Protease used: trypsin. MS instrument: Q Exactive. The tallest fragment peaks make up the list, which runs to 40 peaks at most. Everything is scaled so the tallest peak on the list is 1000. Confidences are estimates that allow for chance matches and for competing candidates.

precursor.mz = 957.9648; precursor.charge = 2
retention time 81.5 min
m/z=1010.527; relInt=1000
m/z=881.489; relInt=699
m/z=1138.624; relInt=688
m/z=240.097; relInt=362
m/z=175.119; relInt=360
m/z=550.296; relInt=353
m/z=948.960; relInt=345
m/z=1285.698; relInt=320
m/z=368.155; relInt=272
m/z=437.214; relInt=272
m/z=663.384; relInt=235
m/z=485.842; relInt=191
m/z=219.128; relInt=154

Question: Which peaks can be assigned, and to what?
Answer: 175.119: y1 | 240.097: b2-18 | 368.155: b3-18 | 437.214: y3 | 550.296: y4 | 663.384: y5 | 881.489: y7 | 948.960: precursor-18^2 | 1010.527: y8 | 1138.624: y9 | 1285.698: y10

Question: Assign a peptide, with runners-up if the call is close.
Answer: {"EQQEDFKEAFLLFDR": "99%"}

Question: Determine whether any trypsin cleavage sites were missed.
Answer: 1; cleavage was missed after K7.